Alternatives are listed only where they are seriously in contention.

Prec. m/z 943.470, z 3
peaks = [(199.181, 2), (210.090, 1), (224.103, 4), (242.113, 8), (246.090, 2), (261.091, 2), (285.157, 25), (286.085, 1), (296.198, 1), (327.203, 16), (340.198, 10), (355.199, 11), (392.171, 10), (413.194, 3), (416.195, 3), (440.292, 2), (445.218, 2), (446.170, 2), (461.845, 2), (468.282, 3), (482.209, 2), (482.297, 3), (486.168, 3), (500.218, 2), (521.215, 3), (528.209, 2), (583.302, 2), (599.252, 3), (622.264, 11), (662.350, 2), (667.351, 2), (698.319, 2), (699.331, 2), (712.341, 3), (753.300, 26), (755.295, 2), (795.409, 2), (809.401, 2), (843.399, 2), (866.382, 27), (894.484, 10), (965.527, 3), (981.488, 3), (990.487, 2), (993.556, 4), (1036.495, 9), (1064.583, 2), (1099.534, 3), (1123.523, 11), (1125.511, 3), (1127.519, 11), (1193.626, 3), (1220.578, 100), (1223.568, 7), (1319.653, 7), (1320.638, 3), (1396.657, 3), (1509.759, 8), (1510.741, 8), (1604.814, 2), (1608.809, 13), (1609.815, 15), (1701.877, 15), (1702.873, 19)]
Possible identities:
#1 LGNMEAVQFHPTALVPSGILMTEGC[+57.0215]R [99%]
Backbone bonds with an ion: 16 of 25
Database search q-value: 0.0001
Protein: Fumarate reductase flavoprotein subunit (frdA, O06913)
Position in protein: 248-273
Taxon: Helicobacter pylori
Measured neutral mass: 2827.388 Da
Stretches of unproven order: L1-N3, E5-Q8, T12-A13, G18-I19, G24-R26
Marked peaks:
  1220.58 y11
  866.38 y7
  753.30 y6
  285.16 b3
  1702.87 y16 iso1
  1701.88 y16
  1609.82 b15 iso1
  1608.81 b15
  355.20 int PSGI
  622.26 y5
  1123.52 y10
  1127.52 b10
  392.17 y3
  1036.50 y9
  1509.76 b14
  242.11 int PSG
  1319.65 y12
  224.10 int PSG-H2O
  468.28 int PSGIL
  1396.66 b13
  416.20 b4
  521.22 y4
  413.19 int QFH
  1320.64 y24-H2O++
  1099.53 a10
  482.30 int PTALV
  599.25 b6-NH3
  698.32 b7-NH3
  1604.81 y15
  446.17 int NMEA
  990.49 b9
  261.09 int ME
  528.21 b5-NH3
  843.40 b8
  246.09 int NM

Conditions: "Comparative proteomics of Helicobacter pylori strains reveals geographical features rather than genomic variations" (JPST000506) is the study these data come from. The digest was prepared with trypsin.